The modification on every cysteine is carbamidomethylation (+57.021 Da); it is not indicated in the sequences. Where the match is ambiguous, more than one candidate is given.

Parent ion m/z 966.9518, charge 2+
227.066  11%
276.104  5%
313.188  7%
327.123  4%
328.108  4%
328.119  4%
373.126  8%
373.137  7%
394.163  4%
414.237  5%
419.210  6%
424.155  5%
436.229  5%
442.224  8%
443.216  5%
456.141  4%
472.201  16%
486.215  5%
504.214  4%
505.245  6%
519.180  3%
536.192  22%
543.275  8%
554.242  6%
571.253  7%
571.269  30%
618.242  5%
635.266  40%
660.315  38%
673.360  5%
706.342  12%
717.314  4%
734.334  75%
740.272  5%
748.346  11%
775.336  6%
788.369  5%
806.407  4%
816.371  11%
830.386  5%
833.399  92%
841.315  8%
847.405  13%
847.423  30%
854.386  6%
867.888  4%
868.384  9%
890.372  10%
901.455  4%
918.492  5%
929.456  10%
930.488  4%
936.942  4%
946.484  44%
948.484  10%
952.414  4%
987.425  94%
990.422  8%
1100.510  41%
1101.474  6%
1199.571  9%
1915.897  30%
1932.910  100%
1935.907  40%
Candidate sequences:
* VVNEEYVLPDDPEGETK 99%
Modified residues: none
Formula: C84H129N19O33
Theoretical neutral mass: 1931.9000 Da
Precursor error: -5.7 ppm
Intensity explained: 64%
Bond coverage: 10 of 16
Protein: Chromatin structure-remodeling complex subunit RSC7 (NPL6, P32832)
Organism: Saccharomyces cerevisiae
What each peak is: 313.188 -> b3 | 373.137 -> internal NEE | 442.224 -> b4 | 472.201 -> internal VNEE | 543.275 -> a5 | 554.242 -> b5-NH3 | 571.269 -> b5 | 660.315 -> y6 | 706.342 -> a6 | 717.314 -> b6-NH3 | 734.334 -> b6 | 775.336 -> y7 | 816.371 -> b7-NH3 | 833.399 -> b7 | 867.888 -> y15²⁺ | 868.384 -> y15²⁺ 13C | 890.372 -> y8 | 918.492 -> a8 | 929.456 -> b8-NH3 | 946.484 -> b8 | 987.425 -> y9 | 1100.510 -> y10 | 1199.571 -> y11 | 1932.910 -> parent

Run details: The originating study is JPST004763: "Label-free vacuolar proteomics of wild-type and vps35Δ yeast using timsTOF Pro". The sample derives from Saccharomyces cerevisiae. Enzyme: trypsin. Acquisition was done on timsTOF Pro.